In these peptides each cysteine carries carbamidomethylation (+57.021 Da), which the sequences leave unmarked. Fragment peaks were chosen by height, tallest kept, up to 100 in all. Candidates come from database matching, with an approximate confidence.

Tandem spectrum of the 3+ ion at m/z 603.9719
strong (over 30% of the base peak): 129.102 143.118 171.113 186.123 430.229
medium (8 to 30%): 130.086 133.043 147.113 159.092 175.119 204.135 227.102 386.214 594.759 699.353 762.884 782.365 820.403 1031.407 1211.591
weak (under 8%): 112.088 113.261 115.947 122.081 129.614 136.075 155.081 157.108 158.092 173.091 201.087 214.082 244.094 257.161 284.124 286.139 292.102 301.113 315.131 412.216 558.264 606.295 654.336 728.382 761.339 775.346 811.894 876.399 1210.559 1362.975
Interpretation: AVDGAGKPGAEEAQVPEGK
Estimated probability: 0.90
Elemental formula: C76H124N22O29
Theoretical neutral mass: 1808.8905 Da
Error: +1.9 ppm
Bonds covered: 7 of 18
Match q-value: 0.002
Peptide ends: one end was not made by the enzyme
Fragment ions: 147.113 is y1 | 204.135 is y2 | 430.229 is y4 | 728.382 is y7 | 1211.591 is y12 | 606.295 is y12^2 | 762.884 is y16^2 | 820.403 is y17^2 | 171.113 is b2 | 286.139 is b3 | 129.102 is y1-18 | 130.086 is y1-17 | 186.123 is y2-18 | 412.216 is y4-18 | 811.894 is y17-17^2 | 143.118 is a2 | 155.081 is int PG | 173.091 is int AE-28 | 201.087 is int AE | 227.102 is int PE | 244.094 is int DGA | 257.161 is int AGK | 284.124 is int PEG | 301.113 is int DGAG

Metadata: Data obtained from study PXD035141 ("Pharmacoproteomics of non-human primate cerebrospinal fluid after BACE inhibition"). Taxon: Macaca mulatta. Sample details: material: cerebrospinal fluid. The digestion used trypsin. Instrument = Q Exactive; fragmentation = HCD.